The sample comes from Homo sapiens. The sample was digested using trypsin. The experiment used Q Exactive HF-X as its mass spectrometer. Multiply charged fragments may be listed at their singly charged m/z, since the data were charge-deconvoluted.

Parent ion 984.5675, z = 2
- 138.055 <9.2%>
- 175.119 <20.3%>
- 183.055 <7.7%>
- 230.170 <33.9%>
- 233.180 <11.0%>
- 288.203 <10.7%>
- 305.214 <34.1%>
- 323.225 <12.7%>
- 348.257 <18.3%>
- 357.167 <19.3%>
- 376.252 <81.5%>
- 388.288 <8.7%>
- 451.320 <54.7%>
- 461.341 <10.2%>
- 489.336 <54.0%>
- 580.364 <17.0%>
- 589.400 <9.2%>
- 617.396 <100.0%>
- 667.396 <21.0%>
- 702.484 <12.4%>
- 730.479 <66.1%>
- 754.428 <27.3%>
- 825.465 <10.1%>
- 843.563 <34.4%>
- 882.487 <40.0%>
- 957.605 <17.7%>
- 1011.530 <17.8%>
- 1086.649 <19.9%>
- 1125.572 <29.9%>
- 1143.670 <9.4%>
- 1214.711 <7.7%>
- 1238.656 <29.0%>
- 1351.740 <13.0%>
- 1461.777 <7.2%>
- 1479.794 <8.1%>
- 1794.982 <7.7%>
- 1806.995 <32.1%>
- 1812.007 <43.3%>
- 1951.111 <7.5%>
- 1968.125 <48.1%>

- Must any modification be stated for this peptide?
  Yes, this peptide carries a TMTpro tag on the N-terminus and a TMTpro tag on K13.

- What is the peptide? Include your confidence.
  (tmtpro)-AIQILNEGASSEK(tmtpro)
Probability: 0.99

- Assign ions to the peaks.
  305.214 -> whole tag; 348.257 -> a1; 376.252 -> b1; 451.320 -> y1; 461.341 -> a2; 489.336 -> b2; 580.364 -> y2; 589.400 -> a3; 617.396 -> b3; 667.396 -> y3; 702.484 -> a4; 730.479 -> b4; 754.428 -> y4; 825.465 -> y5; 843.563 -> b5; 882.487 -> y6; 957.605 -> b6; 1011.530 -> y7; 1086.649 -> b7; 1125.572 -> y8; 1143.670 -> b8; 1214.711 -> b9; 1238.656 -> y9; 1351.740 -> y10; 1461.777 -> y11-18; 1479.794 -> y11; 1968.125 -> parent

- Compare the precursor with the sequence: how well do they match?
  The error is +1.0 ppm relative to the theoretical m/z of 984.5665.

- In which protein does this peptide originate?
  GATOR2 complex protein MIOS (MIOS, Q9NXC5), residues 537 to 549.

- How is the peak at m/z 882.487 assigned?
  Assignment for m/z 882.487: y6, i.e. the last 6 residues (GASSEK), charge 1+.